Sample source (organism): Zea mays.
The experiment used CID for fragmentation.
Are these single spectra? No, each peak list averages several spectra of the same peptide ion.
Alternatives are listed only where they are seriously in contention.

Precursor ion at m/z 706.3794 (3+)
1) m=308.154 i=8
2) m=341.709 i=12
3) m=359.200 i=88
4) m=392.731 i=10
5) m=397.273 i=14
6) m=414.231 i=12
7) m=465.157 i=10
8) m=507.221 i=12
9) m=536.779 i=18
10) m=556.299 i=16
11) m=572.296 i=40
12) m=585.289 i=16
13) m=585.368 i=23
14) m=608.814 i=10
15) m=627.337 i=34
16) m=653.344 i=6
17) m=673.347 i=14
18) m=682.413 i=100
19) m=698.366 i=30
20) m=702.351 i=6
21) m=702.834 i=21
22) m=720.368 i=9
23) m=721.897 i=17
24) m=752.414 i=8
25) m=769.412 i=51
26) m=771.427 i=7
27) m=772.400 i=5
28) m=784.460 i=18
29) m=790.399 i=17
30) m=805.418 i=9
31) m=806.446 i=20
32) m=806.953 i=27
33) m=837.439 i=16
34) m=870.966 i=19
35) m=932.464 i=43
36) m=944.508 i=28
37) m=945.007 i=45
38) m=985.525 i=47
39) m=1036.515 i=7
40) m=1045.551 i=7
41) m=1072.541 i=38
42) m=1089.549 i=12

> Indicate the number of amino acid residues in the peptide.
Length: 22 residues.

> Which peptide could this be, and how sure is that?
{"LGSGVAAAAAYLSN[+0.9840]STPLIPSR": "99%"}

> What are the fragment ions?
359.20 is y3+ +PSR, 585.37 is y5+ +LI, 682.41 is y6+ +P, 341.71 is y6++, 985.53 is y9+ +N[+0.9840]ST, 1072.54 is y10+ +S, 536.78 is y10++, 414.23 is b5+, 556.30 is b7+ +AA, 627.34 is b8+ +A, 698.37 is b9+ +A, 769.41 is b10+ +A, 932.46 is b11+ +Y, 1045.55 is b12+ +L, 772.40 is y15-H2O++

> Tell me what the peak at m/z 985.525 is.
m/z 985.525 corresponds to y9+, i.e. the last 9 residues (NSTPLIPSR), charge 1+.

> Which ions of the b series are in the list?
b5, b7, b8, b9, b10, b11 and b12.